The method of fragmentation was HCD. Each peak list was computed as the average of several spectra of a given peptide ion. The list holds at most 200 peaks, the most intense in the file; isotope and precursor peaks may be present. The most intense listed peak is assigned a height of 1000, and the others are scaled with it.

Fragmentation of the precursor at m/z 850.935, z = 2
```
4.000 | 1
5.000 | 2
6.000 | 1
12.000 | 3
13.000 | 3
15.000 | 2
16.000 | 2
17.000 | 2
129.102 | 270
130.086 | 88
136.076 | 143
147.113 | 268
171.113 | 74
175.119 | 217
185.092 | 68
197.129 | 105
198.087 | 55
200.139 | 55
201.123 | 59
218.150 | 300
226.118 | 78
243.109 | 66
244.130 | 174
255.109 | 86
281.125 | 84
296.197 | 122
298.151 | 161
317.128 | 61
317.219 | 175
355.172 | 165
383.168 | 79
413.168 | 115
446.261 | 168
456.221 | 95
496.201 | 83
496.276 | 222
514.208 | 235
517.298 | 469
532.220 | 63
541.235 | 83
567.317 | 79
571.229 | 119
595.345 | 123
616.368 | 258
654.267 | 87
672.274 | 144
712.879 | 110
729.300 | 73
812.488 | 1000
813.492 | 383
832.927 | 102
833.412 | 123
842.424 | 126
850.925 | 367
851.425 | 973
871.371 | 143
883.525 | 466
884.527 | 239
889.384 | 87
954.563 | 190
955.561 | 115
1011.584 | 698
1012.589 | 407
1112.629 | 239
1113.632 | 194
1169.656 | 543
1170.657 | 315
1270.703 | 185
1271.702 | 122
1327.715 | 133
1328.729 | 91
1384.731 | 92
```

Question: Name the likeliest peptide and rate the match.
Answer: AGMGGGTGTGAAPVVAEVAK
Confidence in the match: firm, 99%

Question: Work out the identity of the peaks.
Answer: 812.488 is y8, 1011.584 is y11, 1169.656 is y13, 517.298 is y5, 883.525 is y9, 1012.589 is y11 M+1, 813.492 is y8 M+1, 850.925 is p^2+, 1170.657 is y13 M+1, 218.150 is y2, 129.102 is y1-18, 147.113 is y1, 616.368 is y6, 1112.629 is y12, 884.527 is y9 M+1, 514.208 is b7-18, 496.276 is internal PVVAE, 1113.632 is y12 M+1, 954.563 is y10, 1270.703 is y14, 317.219 is y3, 446.261 is y4, 672.274 is b9-18, 871.371 is b12-18, 1327.715 is y15, 842.424 is p-17^2+, 595.345 is internal PVVAEV, 296.197 is internal PVV, 1271.702 is y14 M+1, 571.229 is b8-18, 955.561 is y10 M+1, 712.879 is y17-17^2+, 197.129 is internal PV, 1328.729 is y15 M+1, 130.086 is y1-17, 889.384 is b12, 171.113 is internal VA, 729.300 is b10-18, 532.220 is b7, 317.128 is b4, 201.123 is y2-17, 200.139 is y2-18

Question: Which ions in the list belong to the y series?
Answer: y1, y2, y3, y4, y5, y6, y8, y9, y10, y11, y12, y13, y14 and y15.

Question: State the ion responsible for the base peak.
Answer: The ion y8 accounts for m/z 812.488: the last 8 residues (PVVAEVAK), charge 1+.